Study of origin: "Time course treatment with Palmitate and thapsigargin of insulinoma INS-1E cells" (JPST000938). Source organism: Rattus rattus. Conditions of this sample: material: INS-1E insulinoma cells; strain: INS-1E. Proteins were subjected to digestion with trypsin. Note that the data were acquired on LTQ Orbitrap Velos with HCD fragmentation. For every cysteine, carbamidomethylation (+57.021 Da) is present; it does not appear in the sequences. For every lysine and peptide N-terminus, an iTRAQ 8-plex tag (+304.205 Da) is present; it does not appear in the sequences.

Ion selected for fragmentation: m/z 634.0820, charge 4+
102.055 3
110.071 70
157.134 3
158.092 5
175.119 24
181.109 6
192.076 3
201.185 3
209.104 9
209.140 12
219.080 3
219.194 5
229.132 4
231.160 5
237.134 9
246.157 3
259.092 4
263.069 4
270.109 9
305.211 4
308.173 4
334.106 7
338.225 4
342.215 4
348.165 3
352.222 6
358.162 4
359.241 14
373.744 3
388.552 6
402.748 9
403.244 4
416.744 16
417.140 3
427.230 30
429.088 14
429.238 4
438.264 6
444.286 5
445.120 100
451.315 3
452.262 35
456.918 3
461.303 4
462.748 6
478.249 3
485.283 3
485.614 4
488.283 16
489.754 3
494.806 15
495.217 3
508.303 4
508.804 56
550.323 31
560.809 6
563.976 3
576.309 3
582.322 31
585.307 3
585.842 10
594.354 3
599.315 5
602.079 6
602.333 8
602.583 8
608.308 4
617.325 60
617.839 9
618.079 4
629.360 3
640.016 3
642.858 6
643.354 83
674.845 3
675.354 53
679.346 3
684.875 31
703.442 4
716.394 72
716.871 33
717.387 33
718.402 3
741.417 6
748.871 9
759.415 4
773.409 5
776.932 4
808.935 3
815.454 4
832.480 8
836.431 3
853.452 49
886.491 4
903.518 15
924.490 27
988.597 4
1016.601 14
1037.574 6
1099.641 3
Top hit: RLEEALM[Oxidation]ADM[Oxidation]LAHVEELAR
Reliability: very high
Modified residues: oxidation on M7 and oxidation on M10
Molecular formula: C100[13C]7H181N30[15N]O35S2
Theoretical neutral mass: 2532.2983 Da
Intensity explained: 61%
Bond coverage: 17 of 18
Observed mass: 2532.299 Da
Order not shown by the fragments: L2-E3
Fragment matches:
m/z 102.055: Imm-E
m/z 110.071: Imm-H
m/z 158.092: y1-NH3
m/z 175.119: y1
m/z 181.109: internal-AH-CO
m/z 209.104: internal-AH
m/z 209.140: internal-HV-CO
m/z 219.080: internal-M[Oxidation]A
m/z 229.132: y2-NH3
m/z 231.160: b1^2
m/z 237.134: internal-HV
m/z 246.157: y2
m/z 259.092: internal-EE
m/z 263.069: internal-DM[Oxidation]
m/z 305.211: tag ion
m/z 308.173: internal-AHV
m/z 334.106: internal-M[Oxidation]AD
m/z 342.215: y3-NH3
m/z 352.222: b3^2
m/z 358.162: internal-VEE
m/z 359.241: y3
m/z 416.744: b4^2
m/z 427.230: y7^2
m/z 452.262: b5^2
m/z 462.748: y8^2
m/z 488.283: y4
m/z 495.217: internal-HVEE
m/z 508.804: b6^2
m/z 582.322: b7^2
m/z 599.315: y5-H2O
m/z 617.325: y5
m/z 617.839: b8^2
m/z 618.079: precursor-CH4SO^4
m/z 675.354: b9^2
m/z 703.442: b3
m/z 716.394: y6
m/z 717.387: y6+i
m/z 718.402: y6+2i
m/z 748.871: b10^2
m/z 815.454: b4-NH3
m/z 832.480: b4
m/z 836.431: y7-NH3
m/z 853.452: y7
m/z 886.491: b5-NH3
m/z 903.518: b5
m/z 924.490: y8
m/z 988.597: a6
m/z 1016.601: b6
m/z 1037.574: y9
m/z 1099.641: b7-CH4SO